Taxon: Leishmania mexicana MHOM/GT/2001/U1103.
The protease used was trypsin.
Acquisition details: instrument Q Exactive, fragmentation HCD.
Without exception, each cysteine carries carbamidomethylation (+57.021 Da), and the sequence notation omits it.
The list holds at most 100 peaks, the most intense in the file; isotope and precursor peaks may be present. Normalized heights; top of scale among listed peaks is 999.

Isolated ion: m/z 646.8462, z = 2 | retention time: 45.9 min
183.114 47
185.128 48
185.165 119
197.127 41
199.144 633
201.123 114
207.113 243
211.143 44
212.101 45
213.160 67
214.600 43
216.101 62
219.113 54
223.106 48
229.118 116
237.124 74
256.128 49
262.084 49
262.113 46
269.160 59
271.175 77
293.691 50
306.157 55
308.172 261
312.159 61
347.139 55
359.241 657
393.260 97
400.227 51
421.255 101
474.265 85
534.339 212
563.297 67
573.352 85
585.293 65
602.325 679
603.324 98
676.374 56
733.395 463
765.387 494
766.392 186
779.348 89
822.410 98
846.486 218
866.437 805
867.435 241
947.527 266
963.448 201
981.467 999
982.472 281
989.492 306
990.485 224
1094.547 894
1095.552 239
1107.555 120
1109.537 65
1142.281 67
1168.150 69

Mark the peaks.
359.241 y3 +ALR, 474.265 y4 +D, 602.325 y6 +GA, 765.387 y7 +Y, 866.437 y8 +T, 981.467 y9 +D, 1094.547 y10 +I, 199.144 b2 +VV, 271.175 y2-NH3, 585.293 y6-NH3, 963.448 y9-H2O, 185.128 int(AL), 185.165 int(VI-CO), 201.123 int(ID-CO), 213.160 int(VI), 229.118 int(ID), 603.324 y6 isotope, 766.392 y7 isotope, 867.435 y8 isotope, 982.472 y9 isotope, 1095.552 y10 isotope

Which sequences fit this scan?
VVIDTYGADALR (0.99)